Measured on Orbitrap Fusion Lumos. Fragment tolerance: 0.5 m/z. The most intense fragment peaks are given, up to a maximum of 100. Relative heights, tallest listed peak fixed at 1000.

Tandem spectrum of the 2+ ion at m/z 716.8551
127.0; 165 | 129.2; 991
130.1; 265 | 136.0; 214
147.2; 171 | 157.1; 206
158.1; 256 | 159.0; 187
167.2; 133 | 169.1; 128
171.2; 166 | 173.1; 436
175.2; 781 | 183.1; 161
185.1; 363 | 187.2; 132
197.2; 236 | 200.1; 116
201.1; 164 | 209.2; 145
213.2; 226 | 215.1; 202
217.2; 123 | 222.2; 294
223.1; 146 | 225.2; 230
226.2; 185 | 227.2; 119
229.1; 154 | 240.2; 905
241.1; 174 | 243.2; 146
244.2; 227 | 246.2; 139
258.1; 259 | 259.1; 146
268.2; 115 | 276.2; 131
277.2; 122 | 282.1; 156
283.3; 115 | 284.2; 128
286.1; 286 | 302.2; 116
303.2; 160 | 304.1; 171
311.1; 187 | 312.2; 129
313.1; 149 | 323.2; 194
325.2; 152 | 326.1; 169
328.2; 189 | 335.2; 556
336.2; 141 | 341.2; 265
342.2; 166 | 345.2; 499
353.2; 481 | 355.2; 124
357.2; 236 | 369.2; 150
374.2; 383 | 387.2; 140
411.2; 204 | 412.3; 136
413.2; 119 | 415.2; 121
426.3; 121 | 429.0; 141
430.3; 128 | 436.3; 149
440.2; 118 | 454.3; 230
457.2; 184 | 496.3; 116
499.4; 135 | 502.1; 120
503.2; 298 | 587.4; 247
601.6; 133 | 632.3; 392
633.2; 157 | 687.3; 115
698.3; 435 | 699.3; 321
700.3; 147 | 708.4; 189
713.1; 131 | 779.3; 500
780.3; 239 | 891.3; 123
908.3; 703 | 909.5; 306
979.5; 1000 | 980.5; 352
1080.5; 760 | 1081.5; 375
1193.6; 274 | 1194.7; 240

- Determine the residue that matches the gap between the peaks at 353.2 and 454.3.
  The residue mass of threonine (T) is 101.0, which matches the gap of 101.1.

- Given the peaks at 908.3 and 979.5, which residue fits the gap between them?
  With a residue mass of 71.0, alanine (A) matches the gap of 71.2.

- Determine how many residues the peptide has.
  Residues: 12.

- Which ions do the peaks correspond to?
  979.5 -> y8, 240.2 -> b2, 175.2 -> y1, 1080.5 -> y9, 908.3 -> y7, 335.2 -> b3-H2O, 779.3 -> y6, 353.2 -> b3, 632.3 -> y5, 374.2 -> y3, 1081.5 -> y9 isotope, 980.5 -> y8 isotope, 909.5 -> y7 isotope, 503.2 -> y4, 222.2 -> b2-H2O, 286.1 -> y2-NH3, 1193.6 -> y10, 158.1 -> y1-NH3, 1194.7 -> y10 isotope, 780.3 -> y6 isotope, 357.2 -> y3-NH3, 454.3 -> b4, 157.1 -> y1-H2O, 303.2 -> y2, 633.2 -> y5 isotope, 325.2 -> a3, 436.3 -> b4-H2O, 426.3 -> a4

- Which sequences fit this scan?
  1. (-17.03)-QKLTAEFEEAQR (99%)

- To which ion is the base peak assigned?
  m/z 979.5 is assigned as y8, that is, the last 8 residues (AEFEEAQR), charge 1+.

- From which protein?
  Ribosome-binding protein 1 (Rrbp1, Q99PL5), residues 1504 to 1515.

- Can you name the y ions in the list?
  y1, y2, y3, y4, y5, y6, y7, y8, y9 and y10.